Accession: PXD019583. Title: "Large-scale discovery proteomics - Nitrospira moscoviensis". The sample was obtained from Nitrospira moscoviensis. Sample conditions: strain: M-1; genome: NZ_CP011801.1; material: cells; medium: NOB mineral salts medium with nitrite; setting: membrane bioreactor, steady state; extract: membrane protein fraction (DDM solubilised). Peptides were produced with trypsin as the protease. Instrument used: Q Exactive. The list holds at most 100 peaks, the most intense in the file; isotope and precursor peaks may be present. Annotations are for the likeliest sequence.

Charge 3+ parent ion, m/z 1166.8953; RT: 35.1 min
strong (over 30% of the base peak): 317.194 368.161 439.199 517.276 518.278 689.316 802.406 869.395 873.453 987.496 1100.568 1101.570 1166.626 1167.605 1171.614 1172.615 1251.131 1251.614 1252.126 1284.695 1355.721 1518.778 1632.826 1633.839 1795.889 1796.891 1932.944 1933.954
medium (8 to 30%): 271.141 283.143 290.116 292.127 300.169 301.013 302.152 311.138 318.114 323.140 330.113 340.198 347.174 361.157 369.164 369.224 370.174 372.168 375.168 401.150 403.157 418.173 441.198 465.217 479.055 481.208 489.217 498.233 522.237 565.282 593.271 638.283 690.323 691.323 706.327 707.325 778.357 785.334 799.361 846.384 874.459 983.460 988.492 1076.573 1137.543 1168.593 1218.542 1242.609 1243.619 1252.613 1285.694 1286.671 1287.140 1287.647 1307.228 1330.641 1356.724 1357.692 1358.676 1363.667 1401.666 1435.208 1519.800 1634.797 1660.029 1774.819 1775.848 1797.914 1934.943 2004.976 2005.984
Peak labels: y3 (317.194) | y5 (517.276) | y7 (689.316) | y8 (802.406) | y9 (873.453) | y10 (987.496) | y11 (1100.568) | y12 (1171.614) | y13 (1284.695) | y14 (1355.721) | y15 (1518.778) | y16 (1632.826) | y17 (1795.889) | y18 (1932.944) | y24 2+ (1251.131) | y27 2+ (1357.692) | b3 (368.161) | b4 (439.199) | b6 (638.283) | b7 (785.334) | y3-NH3 (300.169) | y24-NH3 2+ (1242.609) | internal AQA (271.141) | internal YF-CO (283.143) | internal AM[Oxidation]A (290.116) | internal YF (311.138) | internal FAQ (347.174) | internal AM[Oxidation]AA (361.157) | internal PQSG (370.174) | internal AHY (372.168) | internal AQAM[Oxidation] (418.173) | internal PQSGQ (498.233) | b3 iso1 (369.164) | y5 iso1 (518.278) | y7 iso1 (690.323) | y7 iso2 (691.323) | y9 iso1 (874.459) | y10 iso1 (988.492) | y11 iso1 (1101.570) | y12 iso1 (1172.615) | y13 iso1 (1285.694) | y14 iso1 (1356.724) | y16 iso1 (1633.839) | y17 iso1 (1796.891) | y18 iso1 (1933.954) | y18 iso2 (1934.943)
Interpretation: GYFAQAM[Oxidation]AAAPQSGQAHYNYALALNALGDAEAAR (very high)
Molecular formula: C153H228N44O49S
Calculated monoisotopic mass: 3497.6423 Da
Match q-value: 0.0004
From protein: Uncharacterized protein (NITMOv2_1456, A0A0K2GAA6)
Residues: 63-96
Taxon: Nitrospira moscoviensis
Order not fixed by the main ion series: G1-F3, Q5-A6, P11-A16, G28-D29, A30-E31, A32-R34